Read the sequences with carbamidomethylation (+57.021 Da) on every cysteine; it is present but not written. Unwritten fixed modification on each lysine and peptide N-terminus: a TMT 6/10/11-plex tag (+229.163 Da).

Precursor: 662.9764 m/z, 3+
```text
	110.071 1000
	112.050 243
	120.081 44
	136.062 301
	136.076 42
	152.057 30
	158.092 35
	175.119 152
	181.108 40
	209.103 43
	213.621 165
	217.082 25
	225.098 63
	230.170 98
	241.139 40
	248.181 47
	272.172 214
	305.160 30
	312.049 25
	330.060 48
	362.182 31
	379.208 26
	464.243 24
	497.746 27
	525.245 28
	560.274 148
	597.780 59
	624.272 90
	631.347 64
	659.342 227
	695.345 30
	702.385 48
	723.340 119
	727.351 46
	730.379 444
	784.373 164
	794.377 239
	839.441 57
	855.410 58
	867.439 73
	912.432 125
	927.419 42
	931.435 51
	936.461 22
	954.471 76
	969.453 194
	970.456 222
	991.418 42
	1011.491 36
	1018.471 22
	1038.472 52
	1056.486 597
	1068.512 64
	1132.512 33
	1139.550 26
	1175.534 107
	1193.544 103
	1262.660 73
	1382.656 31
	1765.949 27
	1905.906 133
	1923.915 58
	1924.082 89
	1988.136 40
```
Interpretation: M[Oxidation]SCVAHSGGAGGGAYGFR
Certainty: 0.99
Chemical formula: C80[13C]4H128N25[15N]O26S2
Calculated monoisotopic mass: 1985.9039 Da
Precursor error: +1.7 ppm
Explained intensity: 72%
Protein: Keratin, type II cytoskeletal 3 (KRT3, P12035)
Annotated peaks:
m/z 175.119: y1
m/z 379.208: y3
m/z 727.351: y7
m/z 784.373: y8
m/z 855.410: y9
m/z 912.432: y10
m/z 969.453: y11
m/z 1056.486: y12
m/z 1193.544: y13
m/z 464.243: b2
m/z 624.272: b3
m/z 723.340: b4
m/z 794.377: b5
m/z 931.435: b6
m/z 1018.471: b7
m/z 1132.512: b9
m/z 158.092: y1-NH3
m/z 305.160: y2-NH3
m/z 362.182: y3-NH3
m/z 525.245: y4-NH3
m/z 1038.472: y12-H2O
m/z 1175.534: y13-H2O
m/z 560.274: b3-CH4SO
m/z 659.342: b4-CH4SO
m/z 730.379: b5-CH4SO
m/z 867.439: b6-CH4SO
m/z 954.471: b7-CH4SO
m/z 1011.491: b8-CH4SO
m/z 1068.512: b9-CH4SO
m/z 1139.550: b10-CH4SO
m/z 695.345: a4
m/z 181.108: int. AH-CO
m/z 209.103: int. AH
m/z 225.098: int. HS
m/z 110.071: H immonium
m/z 120.081: F immonium
m/z 136.076: Y immonium
m/z 230.170: tag ion
m/z 970.456: y11 M+1

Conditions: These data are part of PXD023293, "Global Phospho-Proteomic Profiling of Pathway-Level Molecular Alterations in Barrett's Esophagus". Taxonomy: Homo sapiens. Sample details: material: esophageal biopsy; multiplexed: Barrett's esophagus, paired adjacent normal and non-Barrett's control biopsies. Protein cleavage by trypsin. For these measurements the instrument was Q Exactive HF-X. The peak lists were processed by MaxQuant, which moves fragments of known charge to their 1+ m/z.